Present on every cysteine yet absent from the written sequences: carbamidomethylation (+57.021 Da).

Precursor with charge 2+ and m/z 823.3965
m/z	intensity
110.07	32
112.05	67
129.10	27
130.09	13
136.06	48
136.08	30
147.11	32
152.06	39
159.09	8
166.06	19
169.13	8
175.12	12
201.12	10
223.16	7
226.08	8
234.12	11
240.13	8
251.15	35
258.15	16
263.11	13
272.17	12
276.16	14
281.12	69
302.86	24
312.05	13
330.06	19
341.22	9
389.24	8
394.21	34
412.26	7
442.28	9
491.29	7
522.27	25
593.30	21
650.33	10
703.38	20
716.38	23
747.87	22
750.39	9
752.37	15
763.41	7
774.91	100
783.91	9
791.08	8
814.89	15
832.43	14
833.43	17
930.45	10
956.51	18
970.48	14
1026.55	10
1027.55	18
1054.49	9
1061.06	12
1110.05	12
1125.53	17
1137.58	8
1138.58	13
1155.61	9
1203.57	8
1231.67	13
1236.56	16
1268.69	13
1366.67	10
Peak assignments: 281.12 is b(2), 394.21 is b(3), 110.07 is imm(H), 147.11 is y(1), 129.10 is y(1)-H2O, 522.27 is b(4), 716.38 is y(6), 593.30 is b(5), 258.15 is y(2)-H2O, 276.16 is y(2), 832.43 is b(8)-H3PO4, 263.11 is b(2)-H2O, 130.09 is y(1)-NH3, 1026.55 is y(10)-H3PO4, 650.33 is b(6), 389.24 is y(3), 763.41 is b(7)
Potential peptides:
* [+42.0106]-THLQAGLS[+79.9663]PETLEK (50%)
* [+42.0106]-THLQAGLS[+79.9663]PETIEK (50%)
Measured neutral mass: 1644.778 Da

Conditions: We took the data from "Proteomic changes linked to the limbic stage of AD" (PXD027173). The sample was sourced from Homo sapiens. The sample: material: brain tissue, entorhinal cortex; clinical group: Alzheimer's disease (Braak stage III-IV); extract: Fe(III)-IMAC phosphopeptide enrichment. Digestion enzyme: trypsin. The fragmentation method was HCD, and the measurements were made on Q Exactive HF.